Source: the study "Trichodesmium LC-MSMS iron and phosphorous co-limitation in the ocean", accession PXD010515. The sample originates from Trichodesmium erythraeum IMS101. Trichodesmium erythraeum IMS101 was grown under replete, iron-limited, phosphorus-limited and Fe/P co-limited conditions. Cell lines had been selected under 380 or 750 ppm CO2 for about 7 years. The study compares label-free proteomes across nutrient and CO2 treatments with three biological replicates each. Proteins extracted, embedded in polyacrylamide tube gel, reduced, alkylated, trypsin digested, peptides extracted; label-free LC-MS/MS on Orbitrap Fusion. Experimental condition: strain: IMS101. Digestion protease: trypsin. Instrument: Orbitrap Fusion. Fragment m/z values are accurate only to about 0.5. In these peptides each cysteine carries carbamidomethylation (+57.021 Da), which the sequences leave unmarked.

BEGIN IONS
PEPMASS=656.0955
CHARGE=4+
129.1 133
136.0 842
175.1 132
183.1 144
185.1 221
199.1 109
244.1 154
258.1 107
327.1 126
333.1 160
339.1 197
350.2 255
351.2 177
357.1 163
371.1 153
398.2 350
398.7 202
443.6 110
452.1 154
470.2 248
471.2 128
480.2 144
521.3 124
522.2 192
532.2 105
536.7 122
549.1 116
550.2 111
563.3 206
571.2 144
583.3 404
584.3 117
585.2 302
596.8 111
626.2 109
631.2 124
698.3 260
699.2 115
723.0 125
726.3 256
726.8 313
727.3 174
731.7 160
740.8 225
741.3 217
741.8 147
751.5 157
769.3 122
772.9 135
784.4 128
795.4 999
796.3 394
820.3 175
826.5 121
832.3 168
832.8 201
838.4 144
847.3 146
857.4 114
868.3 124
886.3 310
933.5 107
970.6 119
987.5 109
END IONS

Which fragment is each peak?
333.1 y3 | 470.2 y4 | 583.3 y5 | 698.3 y6 | 795.4 y7 | 398.2 y7 2+ | 350.2 b3 | 563.3 b6 | 838.4 b9 | 832.8 b17 2+ | 933.5 b10-H2O | 185.1 a2 | 136.0 immonium Y | 584.3 y5 isotope | 699.2 y6 isotope | 796.3 y7 isotope

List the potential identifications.
IVHGGVTSSLKPLGDSDYPDIHSVK (99%)